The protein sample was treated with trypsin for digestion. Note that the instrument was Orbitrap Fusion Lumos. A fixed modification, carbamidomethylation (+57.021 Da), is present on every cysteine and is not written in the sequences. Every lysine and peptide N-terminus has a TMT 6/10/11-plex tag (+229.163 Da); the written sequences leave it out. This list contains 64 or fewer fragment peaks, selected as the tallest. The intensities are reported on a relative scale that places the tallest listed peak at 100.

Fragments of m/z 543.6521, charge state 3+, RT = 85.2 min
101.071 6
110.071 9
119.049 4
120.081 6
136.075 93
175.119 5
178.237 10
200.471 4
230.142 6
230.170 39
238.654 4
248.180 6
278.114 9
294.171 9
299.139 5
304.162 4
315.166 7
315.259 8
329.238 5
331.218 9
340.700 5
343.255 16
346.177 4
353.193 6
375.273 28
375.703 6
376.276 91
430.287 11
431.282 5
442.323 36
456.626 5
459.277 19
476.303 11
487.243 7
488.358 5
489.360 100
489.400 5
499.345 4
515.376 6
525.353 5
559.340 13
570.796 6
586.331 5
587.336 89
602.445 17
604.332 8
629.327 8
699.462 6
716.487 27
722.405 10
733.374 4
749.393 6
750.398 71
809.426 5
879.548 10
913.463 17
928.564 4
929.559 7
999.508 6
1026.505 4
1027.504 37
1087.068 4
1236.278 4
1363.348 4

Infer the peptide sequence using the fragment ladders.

Converting the precursor at m/z 543.6521 (3+) to neutral mass gives 1627.934 Da.

Here is the y series, read from the C-terminus and starting from water plus a proton (19.018):
y1 376.276: +357.258 = K(+229.16)
y2 489.360: +113.084 = L/I
y3 602.445: +113.085 = L/I
y4 716.487: +114.042 = N
y5 879.548: +163.061 = Y
From: last y ion; to: whole peptide (MH+); difference: 749.39 = a gap, left open

Take a proton (1.007) as the start and read the b series from the N-terminus:
b1 331.218: +330.211 = T with the terminal +229.16
b2 459.277: +128.059 = Q
b3 587.336: +128.059 = Q
b4 750.398: +163.062 = Y
b5 913.463: +163.065 = Y
b6 1027.504: +114.041 = N
Whole peptide (MH+, less water) minus the last b ion: 583.43 = a gap, left open

Assigned peptide TQQYYNILK, theoretical mass 1627.934 Da. Caveat: nothing in these steps tells L from I.

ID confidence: 99%
Assigned peaks:
376.28	y1
489.36	y2
602.45	y3
716.49	y4
879.55	y5
331.22	b1
459.28	b2
587.34	b3
750.40	b4
913.46	b5
1027.50	b6
699.46	y4-NH3
733.37	b4-NH3
431.28	a2
559.34	a3
722.41	a4
999.51	a6
278.11	internal YN
101.07	immonium Q
136.08	immonium Y
230.17	intact tag